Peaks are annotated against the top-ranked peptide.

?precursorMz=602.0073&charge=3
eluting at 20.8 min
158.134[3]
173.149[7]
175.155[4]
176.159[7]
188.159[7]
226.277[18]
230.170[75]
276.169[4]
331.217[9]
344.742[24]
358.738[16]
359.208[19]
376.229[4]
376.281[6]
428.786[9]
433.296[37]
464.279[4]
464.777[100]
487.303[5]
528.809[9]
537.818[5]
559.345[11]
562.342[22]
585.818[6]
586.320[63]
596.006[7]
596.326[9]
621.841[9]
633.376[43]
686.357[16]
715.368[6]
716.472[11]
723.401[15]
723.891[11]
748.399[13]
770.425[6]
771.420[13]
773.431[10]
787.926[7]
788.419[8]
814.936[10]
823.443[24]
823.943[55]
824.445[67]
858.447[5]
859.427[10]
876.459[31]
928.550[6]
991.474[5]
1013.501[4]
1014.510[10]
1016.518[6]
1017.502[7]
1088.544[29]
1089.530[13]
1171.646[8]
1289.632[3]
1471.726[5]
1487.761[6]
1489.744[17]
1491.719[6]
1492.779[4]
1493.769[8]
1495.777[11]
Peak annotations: 464.777 is b(4) 2+ | 230.170 is tag ion | 586.320 is b(6) 2+ | 633.376 is y(4) | 433.296 is y(2) | 876.459 is y(6) | 1088.544 is y(8) | 562.342 is y(3) | 359.208 is b(1) | 686.357 is b(8) 2+ | 358.738 is b(2) 2+ | 723.401 is y(9) 2+ | 748.399 is y(5) | 716.472 is b(2) | 859.427 is y(6)-NH3 | 621.841 is b(7) 2+ | 331.217 is a(1) | 528.809 is b(5) 2+ | 596.326 is prec-NH3 3+ | 1171.646 is b(6) | 596.006 is prec-H2O 3+ | 928.550 is b(4) | 376.281 is y(1) | 991.474 is y(7) | 858.447 is y(6)-H2O
Putative peptide: (+229.16)-EK(+229.16)PDQDAEGK(+229.16)
Estimated probability: 0.99
Modified residues: a TMT 6/10/11-plex tag on the N-terminus, a TMT 6/10/11-plex tag on K2 and a TMT 6/10/11-plex tag on K10
Monoisotopic mass: 1802.9983 Da
Mass error: +1.0 ppm
Explained intensity: 57%
Cleavages seen: 9 of 9
Precursor neutral mass: 1803.000 Da
Residues the ladder does not order: none

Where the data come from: Sample source (organism): Homo sapiens. The sample: strain: SaOS-2; material: osteosarcoma cells; tmt mix: MST4 overexpression and empty vector control, three replicates each. Proteolytic enzyme: trypsin. Note that the data were acquired on Orbitrap Fusion with HCD fragmentation.